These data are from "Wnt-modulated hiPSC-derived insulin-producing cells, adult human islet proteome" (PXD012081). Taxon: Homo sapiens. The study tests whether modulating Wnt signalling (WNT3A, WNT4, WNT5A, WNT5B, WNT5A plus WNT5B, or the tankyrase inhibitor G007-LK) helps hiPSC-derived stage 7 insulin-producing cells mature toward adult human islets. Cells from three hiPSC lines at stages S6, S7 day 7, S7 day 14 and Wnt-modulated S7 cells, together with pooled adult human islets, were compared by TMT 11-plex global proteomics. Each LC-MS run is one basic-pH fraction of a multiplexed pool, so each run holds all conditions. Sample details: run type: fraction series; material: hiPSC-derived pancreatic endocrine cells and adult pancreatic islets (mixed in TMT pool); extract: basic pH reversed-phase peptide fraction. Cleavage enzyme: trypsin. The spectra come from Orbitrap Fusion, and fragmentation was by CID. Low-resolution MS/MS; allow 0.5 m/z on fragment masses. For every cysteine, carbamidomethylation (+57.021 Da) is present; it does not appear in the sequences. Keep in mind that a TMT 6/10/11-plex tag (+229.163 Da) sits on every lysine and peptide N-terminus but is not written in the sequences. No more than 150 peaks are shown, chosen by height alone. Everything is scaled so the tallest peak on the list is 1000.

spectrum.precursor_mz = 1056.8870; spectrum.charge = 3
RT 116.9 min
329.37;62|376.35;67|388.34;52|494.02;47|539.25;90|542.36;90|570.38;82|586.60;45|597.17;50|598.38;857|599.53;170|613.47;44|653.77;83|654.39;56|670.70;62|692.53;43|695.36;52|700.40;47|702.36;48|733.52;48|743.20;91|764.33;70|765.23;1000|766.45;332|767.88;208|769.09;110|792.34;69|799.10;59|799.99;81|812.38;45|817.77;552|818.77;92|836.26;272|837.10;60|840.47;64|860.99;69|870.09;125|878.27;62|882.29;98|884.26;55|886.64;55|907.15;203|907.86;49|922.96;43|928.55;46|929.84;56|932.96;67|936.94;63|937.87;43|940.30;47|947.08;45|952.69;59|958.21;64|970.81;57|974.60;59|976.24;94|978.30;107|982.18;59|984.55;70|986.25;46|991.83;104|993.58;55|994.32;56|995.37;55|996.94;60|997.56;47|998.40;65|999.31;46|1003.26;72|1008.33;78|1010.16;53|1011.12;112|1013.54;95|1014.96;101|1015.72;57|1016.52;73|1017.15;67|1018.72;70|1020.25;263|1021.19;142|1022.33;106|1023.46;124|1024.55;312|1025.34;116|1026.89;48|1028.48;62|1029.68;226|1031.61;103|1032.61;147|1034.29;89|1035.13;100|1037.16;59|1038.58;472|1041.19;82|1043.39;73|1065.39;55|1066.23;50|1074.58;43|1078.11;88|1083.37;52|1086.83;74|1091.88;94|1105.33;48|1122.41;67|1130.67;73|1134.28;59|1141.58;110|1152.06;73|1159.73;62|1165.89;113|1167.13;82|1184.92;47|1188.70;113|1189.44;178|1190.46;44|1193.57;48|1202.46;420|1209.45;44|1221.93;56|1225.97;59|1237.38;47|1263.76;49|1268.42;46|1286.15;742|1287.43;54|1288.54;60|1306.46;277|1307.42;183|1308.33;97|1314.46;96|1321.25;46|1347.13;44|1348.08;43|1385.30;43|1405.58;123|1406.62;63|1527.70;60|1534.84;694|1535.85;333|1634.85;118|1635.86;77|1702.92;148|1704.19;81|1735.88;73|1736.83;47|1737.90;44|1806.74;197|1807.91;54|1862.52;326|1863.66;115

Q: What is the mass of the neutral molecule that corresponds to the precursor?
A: In daltons, 3167.639, from (m/z − 1.00728) × 3.

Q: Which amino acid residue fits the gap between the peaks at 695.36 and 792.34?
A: For a gap of 96.98, the match is proline (P), with residue mass 97.05.

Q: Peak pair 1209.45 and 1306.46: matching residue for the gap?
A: It works out to 97.01, which fits proline (P) (residue mass 97.05).

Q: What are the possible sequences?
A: ASPLPPPPPPPGAEPACPGSSAAAPEYK
Estimated probability: 99%

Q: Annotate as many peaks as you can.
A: y2 539.25, y4 765.23, y5 836.26, y6 907.15, y7 978.30, y10 1209.45, y11 1306.46, y11++ 653.77, y14 1634.85, y14++ 817.77, y15++ 882.29, y20++ 1091.88, y22++ 1189.44, y23++ 1237.38, y24++ 1286.15, b4 598.38, b5 695.36, b6 792.34, b9++ 542.36, b13 1405.58, b14 1534.84, b14++ 767.88, b16 1702.92, b17 1862.52, b24++ 1202.46, y11-H2O 1288.54, y19-H2O++ 1034.29, b4 isotope 599.53, y5 isotope 837.10, y11 isotope 1307.42, b13 isotope 1406.62, b14 isotope 1535.85, y14 isotope 1635.86, b17 isotope 1863.66

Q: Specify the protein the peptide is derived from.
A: Putative RNA-binding protein 15B (RBM15B, Q8NDT2), residues 112 to 139.

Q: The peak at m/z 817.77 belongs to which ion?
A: m/z 817.77 = y14++; the last 14 residues (PACPGSSAAAPEYK), charge 2+.

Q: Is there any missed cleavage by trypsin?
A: None.

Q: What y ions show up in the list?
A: y2, y4, y5, y6, y7, y10, y11, y14, y15, y20, y22, y23 and y24.